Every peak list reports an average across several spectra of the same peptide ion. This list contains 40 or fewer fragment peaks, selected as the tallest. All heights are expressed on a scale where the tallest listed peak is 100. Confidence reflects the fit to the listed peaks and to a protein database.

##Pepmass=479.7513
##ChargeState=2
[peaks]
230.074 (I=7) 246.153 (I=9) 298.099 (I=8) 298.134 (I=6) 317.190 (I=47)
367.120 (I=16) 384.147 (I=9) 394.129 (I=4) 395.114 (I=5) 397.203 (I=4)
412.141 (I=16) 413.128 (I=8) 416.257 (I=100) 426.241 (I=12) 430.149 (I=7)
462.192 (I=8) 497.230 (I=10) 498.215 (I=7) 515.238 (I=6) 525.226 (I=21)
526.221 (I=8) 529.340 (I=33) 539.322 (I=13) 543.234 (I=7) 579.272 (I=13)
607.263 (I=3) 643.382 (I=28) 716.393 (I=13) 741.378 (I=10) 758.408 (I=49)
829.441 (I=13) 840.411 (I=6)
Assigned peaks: int DN at 230.074 | y2 at 246.153 | b3-18 at 298.099 | y3 at 317.190 | b4-18 at 412.141 | b4-17 at 413.128 | y4 at 416.257 | b4 at 430.149 | a5 at 515.238 | b5-18 at 525.226 | b5-18 iso1 at 526.221 | y5 at 529.340 | b5 at 543.234 | y6 at 643.382 | y7-17 at 741.378 | y7 at 758.408 | y8 at 829.441
Potential peptides:
1) EADNIVAAR (0.99)
Matched intensity: 74%; Bond coverage: 7 of 8; Protein match: Large ribosomal subunit protein uL22 (RPL17, O48557); Stretches of unproven order: A8-R9

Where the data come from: The sample was obtained from Zea mays. Ions fragmented via CID.